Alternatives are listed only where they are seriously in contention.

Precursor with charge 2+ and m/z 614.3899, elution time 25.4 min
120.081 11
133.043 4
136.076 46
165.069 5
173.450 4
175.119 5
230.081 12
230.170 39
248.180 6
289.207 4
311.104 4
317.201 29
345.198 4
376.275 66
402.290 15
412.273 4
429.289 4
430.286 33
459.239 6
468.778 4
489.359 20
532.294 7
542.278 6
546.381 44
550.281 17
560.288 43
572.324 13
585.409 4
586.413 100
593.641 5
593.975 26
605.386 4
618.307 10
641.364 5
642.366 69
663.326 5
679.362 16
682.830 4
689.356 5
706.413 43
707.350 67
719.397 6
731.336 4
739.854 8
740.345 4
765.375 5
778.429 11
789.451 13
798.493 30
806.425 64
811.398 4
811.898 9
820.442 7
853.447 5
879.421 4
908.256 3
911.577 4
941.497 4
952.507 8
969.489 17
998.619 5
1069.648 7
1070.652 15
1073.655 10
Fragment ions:
230.170	whole tag
289.207	a1
317.201	b1
376.275	y1
402.290	a2
412.273	b2-18
430.286	b2
489.359	y2
586.413	y3
605.386	precursor-18^2
642.366	b4
798.493	y5
911.577	y6
Shortlist:
* (+229.16)-SLPDPLK(+229.16) (confidence 0.90)
Elemental formula: C51[13C]8H100N10[15N]2O15 | Mass error: +1.0 ppm | Matched intensity: 39% | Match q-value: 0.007 | Neutral mass: 1226.765 Da

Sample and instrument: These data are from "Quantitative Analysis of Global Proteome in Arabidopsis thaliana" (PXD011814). The sample was prepared from Arabidopsis thaliana. Sample details: material: seedling. enzyme=trypsin. Spectra were acquired by HCD fragmentation; the instrument was Q Exactive.